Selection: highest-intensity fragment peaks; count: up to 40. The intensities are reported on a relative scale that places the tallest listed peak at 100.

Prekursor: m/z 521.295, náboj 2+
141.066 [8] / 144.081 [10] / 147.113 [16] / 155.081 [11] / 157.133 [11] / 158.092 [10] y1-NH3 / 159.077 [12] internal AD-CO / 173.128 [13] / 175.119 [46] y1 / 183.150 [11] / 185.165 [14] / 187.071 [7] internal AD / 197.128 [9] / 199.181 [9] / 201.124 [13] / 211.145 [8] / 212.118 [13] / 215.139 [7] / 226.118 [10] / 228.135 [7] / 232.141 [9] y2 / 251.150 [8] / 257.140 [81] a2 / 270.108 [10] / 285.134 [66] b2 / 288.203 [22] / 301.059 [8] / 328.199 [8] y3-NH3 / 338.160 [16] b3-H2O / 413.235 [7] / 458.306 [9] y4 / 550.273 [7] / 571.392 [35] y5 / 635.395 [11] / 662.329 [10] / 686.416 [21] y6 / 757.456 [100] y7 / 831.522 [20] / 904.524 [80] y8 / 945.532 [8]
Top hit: HFADIILGR
How sure: 99%
PTMs: none; Theoretical neutral mass: 1040.5767 Da; Share of listed intensity explained: 64%; Measured neutral mass: 1040.575 Da; Residues the ladder does not order: none

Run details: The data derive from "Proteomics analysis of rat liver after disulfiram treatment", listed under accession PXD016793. Sampled organism(s): Rattus norvegicus. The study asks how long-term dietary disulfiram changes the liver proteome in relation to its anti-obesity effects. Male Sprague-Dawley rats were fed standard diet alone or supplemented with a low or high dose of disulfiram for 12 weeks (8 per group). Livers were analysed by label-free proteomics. Experimental condition: strain: Sprague-Dawley; material: liver; treatment: disulfiram; dose: 100 mg/kg body weight; medium: standard diet; time: 12 weeks. Digestion of the proteins employed trypsin. Instrument: Q Exactive; fragmentation: HCD.